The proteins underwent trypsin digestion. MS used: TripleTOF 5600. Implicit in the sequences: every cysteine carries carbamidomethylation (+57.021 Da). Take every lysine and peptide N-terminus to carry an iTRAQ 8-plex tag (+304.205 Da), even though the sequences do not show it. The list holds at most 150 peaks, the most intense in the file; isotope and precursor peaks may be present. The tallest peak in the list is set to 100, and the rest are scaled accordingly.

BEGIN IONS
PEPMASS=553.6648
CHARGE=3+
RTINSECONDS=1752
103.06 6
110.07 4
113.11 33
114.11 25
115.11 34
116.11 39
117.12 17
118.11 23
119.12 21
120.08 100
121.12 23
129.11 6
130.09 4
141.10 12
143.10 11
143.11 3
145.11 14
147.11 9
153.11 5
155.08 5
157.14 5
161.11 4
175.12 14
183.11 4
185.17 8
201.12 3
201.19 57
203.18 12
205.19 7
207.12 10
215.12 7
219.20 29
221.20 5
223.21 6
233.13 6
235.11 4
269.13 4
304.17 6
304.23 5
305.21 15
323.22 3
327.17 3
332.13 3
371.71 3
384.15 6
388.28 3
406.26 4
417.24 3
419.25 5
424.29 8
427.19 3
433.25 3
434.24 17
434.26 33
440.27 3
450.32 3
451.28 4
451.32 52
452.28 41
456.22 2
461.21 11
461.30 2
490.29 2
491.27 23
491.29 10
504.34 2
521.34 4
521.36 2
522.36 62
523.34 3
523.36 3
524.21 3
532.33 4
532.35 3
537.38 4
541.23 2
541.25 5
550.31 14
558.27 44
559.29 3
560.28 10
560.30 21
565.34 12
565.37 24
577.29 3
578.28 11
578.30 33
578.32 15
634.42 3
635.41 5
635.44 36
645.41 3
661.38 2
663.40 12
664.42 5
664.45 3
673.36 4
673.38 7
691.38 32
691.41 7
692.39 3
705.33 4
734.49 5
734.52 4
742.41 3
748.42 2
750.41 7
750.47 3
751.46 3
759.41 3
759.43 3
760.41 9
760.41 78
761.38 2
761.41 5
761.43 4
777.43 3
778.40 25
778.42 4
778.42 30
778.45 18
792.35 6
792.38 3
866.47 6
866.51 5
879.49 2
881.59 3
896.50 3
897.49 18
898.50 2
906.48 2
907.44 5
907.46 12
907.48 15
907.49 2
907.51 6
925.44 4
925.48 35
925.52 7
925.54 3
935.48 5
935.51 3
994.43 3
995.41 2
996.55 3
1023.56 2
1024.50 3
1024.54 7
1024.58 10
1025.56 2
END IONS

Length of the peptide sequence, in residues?
10 residues.

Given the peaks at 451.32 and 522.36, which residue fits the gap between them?
The spacing of 71.04 matches alanine (A), whose residue mass is 71.04.

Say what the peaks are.
113.11	tag reporter
114.11	tag reporter
115.11	tag reporter
116.11	tag reporter
117.12	tag reporter
118.11	tag reporter
119.12	tag reporter
305.21	intact tag
406.26	a1+
434.26	b1+
451.32	y1+
504.34	y2-H2O+
522.36	y2+
523.36	y2+ iso1
532.35	y7-H2O++
550.31	a3+
560.30	b3-H2O+
578.30	b3+
635.44	y3+
673.38	b4-H2O+
691.38	b4+
734.52	y4+
760.41	b5-H2O+
778.42	b5+
881.59	y5+
907.48	b6-H2O+
925.48	b6+
1024.58	b7+

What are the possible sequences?
1) EGSLSFVLAK | 99%

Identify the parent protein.
Aspartic proteinase (Ahy_B09g096232, A0A444XJA2), residues 180 to 189; the same sequence is also encoded elsewhere (other genes: 1).

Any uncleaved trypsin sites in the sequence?
Count: 0.

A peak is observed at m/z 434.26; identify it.
At m/z 434.26: b1+, corresponding to the first residue (E), charge 1+.